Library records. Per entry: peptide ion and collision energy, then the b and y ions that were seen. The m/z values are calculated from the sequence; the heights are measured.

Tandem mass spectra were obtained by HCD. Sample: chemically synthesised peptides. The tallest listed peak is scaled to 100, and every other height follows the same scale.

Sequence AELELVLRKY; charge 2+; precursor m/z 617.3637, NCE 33
182.081 5 y1
201.087 91 b2
310.176 9 y2
314.171 33 b3
339.719 1 y5^2
396.261 9 y6^2
443.214 26 b4
460.782 10 y7^2
466.277 18 y3
517.324 49 y8^2
556.298 10 b5
579.361 53 y4
581.845 10 y9^2
655.366 3 b6
678.430 78 y5
791.514 100 y6
920.556 84 y7
924.551 8 b8
1033.641 45 y8
1052.646 2 b9
1162.683 2 y9

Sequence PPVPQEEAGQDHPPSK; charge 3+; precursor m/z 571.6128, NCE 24
147.113 13 y1
195.113 3 b2
234.145 3 y2
283.158 25 y5^2
294.181 31 b3
331.198 12 y3
340.672 3 y6^2
404.701 6 y7^2
428.250 75 y4
433.212 18 y8^2
468.730 33 y9^2
519.293 10 b5
533.252 9 y10^2
565.309 12 y5
643.294 100 b12^2
648.335 19 b6
680.336 16 y6
691.820 8 b13^2
710.329 88 y13^2
759.863 17 y14^2
777.378 39 b7
783.863 54 b15^2
808.395 73 y7
848.415 16 b8
865.416 25 y8
905.436 7 b9
936.453 12 y9
1148.522 18 b11

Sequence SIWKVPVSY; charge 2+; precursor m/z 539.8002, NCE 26
182.081 65 y1
201.123 58 b2
269.113 99 y2
356.213 11 b6^2
368.182 1 y3
387.203 7 b3
405.747 2 b7^2
439.742 19 y7^2
449.263 4 b8^2
465.234 45 y4
496.284 3 y8^2
515.298 6 b4
564.303 12 y5
614.366 34 b5
692.398 14 y6
711.419 6 b6
810.487 36 b7
878.477 100 y7
897.519 18 b8

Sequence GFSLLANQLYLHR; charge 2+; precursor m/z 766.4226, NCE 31
175.119 18 y1
205.097 10 b2
292.129 34 b3
312.178 26 y2
405.213 12 b4
425.262 25 y3
507.778 7 y8^2
518.297 6 b5
564.320 11 y9^2
588.325 29 y4
589.334 10 b6
620.862 7 y10^2
664.378 12 y11^2
701.409 24 y5
703.377 1 b7
737.912 1 y12^2
829.468 20 y6
831.436 2 b8
943.511 56 y7
944.520 22 b9
1014.548 100 y8
1127.632 49 y9
1240.716 6 y10
1327.748 7 y11
1357.726 3 b12

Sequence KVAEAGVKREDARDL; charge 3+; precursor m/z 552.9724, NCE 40
132.102 1 y1
228.171 5 b2
247.129 2 y2
299.208 1 b3
474.267 54 y4
501.770 2 y8^2
551.304 1 y9^2
579.815 5 y10^2
589.294 3 y5
592.325 5 b11^2
615.333 23 y11^2
679.855 13 y12^2
715.373 100 y13^2
718.337 4 y6
764.908 55 y14^2

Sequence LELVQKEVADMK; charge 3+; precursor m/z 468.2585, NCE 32
147.113 41 y1
243.134 82 b2
278.153 100 y2
282.147 1 y5^2
356.218 12 b3
393.180 11 y3
410.715 4 y7^2
455.286 2 b4
464.217 23 y4
474.745 7 y8^2
524.279 19 y9^2
563.286 24 y5
580.821 30 y10^2
645.342 25 y11^2
692.328 29 y6
820.423 34 y7
840.483 3 b7
948.482 18 y8
1047.550 7 y9

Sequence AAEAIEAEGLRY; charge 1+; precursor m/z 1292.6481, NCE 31
143.081 5 b2
272.124 22 b3
338.182 6 y2
343.161 44 b4
451.266 4 y3
456.245 21 b5
508.288 100 y4
585.288 23 b6
637.330 6 y5
656.325 15 b7
708.367 80 y6
785.368 10 b8
837.410 8 y7
842.389 13 b9
950.494 5 y8
955.473 4 b10
1021.531 56 y9
1111.574 29 b11
1150.574 4 y10

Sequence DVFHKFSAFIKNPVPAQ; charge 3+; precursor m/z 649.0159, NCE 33
147.076 78 y1
215.103 8 b2
218.114 32 y2
315.166 100 y3
414.235 1 y4
499.230 10 b4
511.287 4 y5
540.269 3 b9^2
596.811 2 b10^2
627.325 8 b5
659.861 1 y12^2
660.859 3 b11^2
717.880 12 b12^2
753.425 4 y7
766.406 9 b13^2
774.393 3 b6
815.941 9 b14^2
861.425 1 b7
866.509 1 y8
932.462 2 b8
1079.531 5 b9
1192.615 4 b10

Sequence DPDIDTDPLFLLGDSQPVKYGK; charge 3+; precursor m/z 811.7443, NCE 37
147.113 8 y1
204.134 15 y2
213.087 52 b2
328.114 100 b3
346.211 2 y6^2
367.198 28 y3
441.198 20 b4
495.293 29 y4
556.225 7 b5
594.361 3 y5
596.322 3 y11^2
657.273 18 b6
691.414 54 y6
772.300 21 b7
831.467 3 y15^2
869.352 7 b8
906.504 12 y8
982.436 18 b9
1021.531 5 y9
1078.553 30 y10
1129.505 7 b10
1191.637 17 y11
1242.589 1 b11
1304.721 10 y12
1451.789 6 y13
1661.926 1 y15

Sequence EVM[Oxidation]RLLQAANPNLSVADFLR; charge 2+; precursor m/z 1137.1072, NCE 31
175.119 38 y1
435.271 100 y3
1131.616 25 y10
1838.943 12 b17

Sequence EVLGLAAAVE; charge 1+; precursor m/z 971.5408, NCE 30
148.060 16 y1
229.118 28 b2
247.129 21 y2
318.166 8 y3
342.202 14 b3
399.224 69 b4
512.308 51 b5
583.345 78 b6
654.382 100 b7
725.419 67 b8
824.488 10 b9

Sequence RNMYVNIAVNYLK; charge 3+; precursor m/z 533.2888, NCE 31
147.113 13 y1
260.197 9 y2
271.151 4 b2
283.131 11 b4^2
332.665 12 b5^2
389.687 5 b6^2
402.192 32 b3
410.750 2 y7^2
423.260 11 y3
446.229 6 b7^2
537.303 27 y4
565.255 81 b4
636.372 64 y5
664.324 40 b5
707.409 97 y6
726.377 4 b12^2
778.366 100 b6
820.493 21 y7
891.451 11 b7
934.536 15 y8
962.488 3 b8